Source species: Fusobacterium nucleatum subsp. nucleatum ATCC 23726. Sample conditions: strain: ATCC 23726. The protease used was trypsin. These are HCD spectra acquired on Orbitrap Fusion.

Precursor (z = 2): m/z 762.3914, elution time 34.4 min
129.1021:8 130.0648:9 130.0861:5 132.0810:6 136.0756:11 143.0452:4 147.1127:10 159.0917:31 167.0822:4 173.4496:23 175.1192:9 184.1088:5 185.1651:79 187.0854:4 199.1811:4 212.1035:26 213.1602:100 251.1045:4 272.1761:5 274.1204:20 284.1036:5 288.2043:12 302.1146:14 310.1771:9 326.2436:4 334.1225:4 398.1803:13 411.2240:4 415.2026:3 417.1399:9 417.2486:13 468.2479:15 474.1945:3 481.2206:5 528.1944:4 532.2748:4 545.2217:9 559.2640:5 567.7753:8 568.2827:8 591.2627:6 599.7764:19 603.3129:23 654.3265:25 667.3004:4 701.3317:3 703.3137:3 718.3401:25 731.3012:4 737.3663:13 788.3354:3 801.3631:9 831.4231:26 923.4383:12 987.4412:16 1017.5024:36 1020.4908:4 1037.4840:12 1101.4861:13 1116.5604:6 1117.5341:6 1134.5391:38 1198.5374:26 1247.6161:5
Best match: VLLPNWM[Oxidation]WGTYK
ID confidence: secure, 99%
Molecular formula: C74H106N16O17S
Precursor error: +2.6 ppm
Matched intensity: 63%
Source protein: Aminotransferase (HMPREF0397_0747, D5RC12)
Residues: 128-139
Interpreted peaks: 147.1127 y1 +K | 310.1771 y2 +Y | 411.2240 y3 +T | 468.2479 y4 +G | 654.3265 y5 +W | 801.3631 y6 +M[Oxidation] | 987.4412 y7 +W | 1101.4861 y8 +N | 1198.5374 y9 +P | 599.7764 y9 2+ | 213.1602 b2 +VL | 326.2436 b3 +L | 129.1021 y1-H2O | 130.0861 y1-NH3 | 737.3663 y6-CH4SO | 923.4383 y7-CH4SO | 1037.4840 y8-CH4SO | 1134.5391 y9-CH4SO | 567.7753 y9-CH4SO 2+ | 591.2627 y9-NH3 2+ | 1247.6161 y10-CH4SO | 185.1651 a2 | 184.1088 internal PN-CO | 212.1035 internal PN | 334.1225 internal WM[Oxidation] | 398.1803 internal PNW | 545.2217 internal PNWM[Oxidation] | 731.3012 internal PNWM[Oxidation]W | 136.0756 immonium Y | 159.0917 immonium W
Probable co-eluting peptide: DWDYNSGTNNVWLDADELR (3+, m/z 761.67): 175.1192 y1 | 288.2043 y2 | 302.1146 b2 | 417.1399 b3 | 417.2486 y3 | 532.2748 y4 | 603.3129 y5 | 718.3401 y6 | 831.4231 y7 | 1017.5024 y8